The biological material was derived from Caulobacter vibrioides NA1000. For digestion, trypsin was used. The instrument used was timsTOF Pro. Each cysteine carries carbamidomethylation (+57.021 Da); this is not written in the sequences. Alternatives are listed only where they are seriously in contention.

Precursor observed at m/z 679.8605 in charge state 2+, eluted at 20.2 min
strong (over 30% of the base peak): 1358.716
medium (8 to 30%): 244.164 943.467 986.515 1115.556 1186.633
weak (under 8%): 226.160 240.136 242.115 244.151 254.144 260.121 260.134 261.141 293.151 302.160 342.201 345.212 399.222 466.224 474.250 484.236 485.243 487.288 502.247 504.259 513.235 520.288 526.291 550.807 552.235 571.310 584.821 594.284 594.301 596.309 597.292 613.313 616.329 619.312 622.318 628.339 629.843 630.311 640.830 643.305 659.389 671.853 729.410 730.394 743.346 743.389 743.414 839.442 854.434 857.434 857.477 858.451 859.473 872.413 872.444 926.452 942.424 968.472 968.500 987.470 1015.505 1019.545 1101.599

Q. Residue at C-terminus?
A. That is lysine (K).

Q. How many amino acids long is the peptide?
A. Number of residues: 12.

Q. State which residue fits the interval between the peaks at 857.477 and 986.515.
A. For a gap of 129.038, the match is glutamate (E), with residue mass 129.043.

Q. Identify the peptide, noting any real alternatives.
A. TASLEQIEKDPK (prob. 0.99)

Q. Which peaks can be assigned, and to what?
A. b3-18 = 242.115; y2 = 244.164; b3 = 260.121; b5-18 = 484.236; y8-17(2+) = 485.243; y4 = 487.288; b5 = 502.247; y10-18(2+) = 584.821; y5 = 616.329; b6 = 630.311; y6 = 729.410; b7 = 743.389; b8-18 = 854.434; y7 = 857.477; b8 = 872.444; y8-18 = 968.500; y8 = 986.515; b10 = 1115.556; y10 = 1186.633; p = 1358.716

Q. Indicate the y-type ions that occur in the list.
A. y2, y4, y5, y6, y7, y8 and y10.